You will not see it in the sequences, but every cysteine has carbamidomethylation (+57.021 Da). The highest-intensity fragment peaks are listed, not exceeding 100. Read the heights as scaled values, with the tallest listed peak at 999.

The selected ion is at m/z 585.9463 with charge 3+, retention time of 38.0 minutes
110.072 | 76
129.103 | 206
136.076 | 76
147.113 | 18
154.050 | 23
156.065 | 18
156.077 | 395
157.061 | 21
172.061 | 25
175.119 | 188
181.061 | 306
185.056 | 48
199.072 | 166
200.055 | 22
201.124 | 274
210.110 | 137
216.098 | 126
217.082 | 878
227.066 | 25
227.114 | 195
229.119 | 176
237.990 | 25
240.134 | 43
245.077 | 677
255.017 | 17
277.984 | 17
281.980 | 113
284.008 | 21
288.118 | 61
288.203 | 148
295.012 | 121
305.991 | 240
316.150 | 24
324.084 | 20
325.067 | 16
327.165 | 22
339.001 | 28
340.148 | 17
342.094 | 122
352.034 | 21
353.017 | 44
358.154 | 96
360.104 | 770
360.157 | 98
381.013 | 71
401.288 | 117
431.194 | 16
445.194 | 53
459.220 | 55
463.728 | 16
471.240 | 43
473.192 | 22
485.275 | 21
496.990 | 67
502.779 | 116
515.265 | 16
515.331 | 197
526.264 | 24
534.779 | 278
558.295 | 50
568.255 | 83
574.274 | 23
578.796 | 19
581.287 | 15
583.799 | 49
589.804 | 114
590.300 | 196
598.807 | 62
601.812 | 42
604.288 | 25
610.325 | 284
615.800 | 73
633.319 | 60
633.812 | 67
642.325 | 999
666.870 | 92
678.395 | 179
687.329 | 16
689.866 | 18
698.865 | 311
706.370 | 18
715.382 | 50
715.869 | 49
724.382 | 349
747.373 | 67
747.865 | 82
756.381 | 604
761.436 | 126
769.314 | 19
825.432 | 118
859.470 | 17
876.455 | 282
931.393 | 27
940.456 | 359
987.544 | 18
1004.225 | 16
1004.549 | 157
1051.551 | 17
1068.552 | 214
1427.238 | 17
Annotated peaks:
mz,ion
175.119,y1 +R
288.203,y2 +I
401.288,y3 +I
515.331,y4 +N
678.395,y5 +Y
825.432,y6 +M[Oxidation]
940.456,y7 +D
1068.552,y8 +K
534.779,y8++
598.807,y9++ +Q
642.325,y10++ +S
698.865,y11++ +I
756.381,y12++ +D
245.077,b2 +DE
360.104,b3 +D
473.192,b4 +I
931.393,b8
761.436,y6-CH4SO
876.455,y7-CH4SO
1004.549,y8-CH4SO
502.779,y8-CH4SO++
526.264,y8-NH3++
589.804,y9-H2O++
590.300,y9-NH3++
610.325,y10-CH4SO++
633.319,y10-H2O++
633.812,y10-NH3++
666.870,y11-CH4SO++
689.866,y11-H2O++
724.382,y12-CH4SO++
747.373,y12-H2O++
747.865,y12-NH3++
227.066,b2-H2O
342.094,b3-H2O
217.082,a2
445.194,a4
201.124,int IS
216.098,int SQ
229.119,int DI
316.150,int DIS
459.220,int SQKD
136.076,Imm-Y
Top candidate: DEDISQKDM[Oxidation]YNIIR
Reliability: 0.99
Calculated mass: 1754.8145 Da | Share of listed intensity explained: 72% | Bond coverage: 12 of 13 | Organism: Homo sapiens

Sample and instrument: Sample: Homo sapiens. Digestion of the proteins employed trypsin. The fragments were produced by HCD.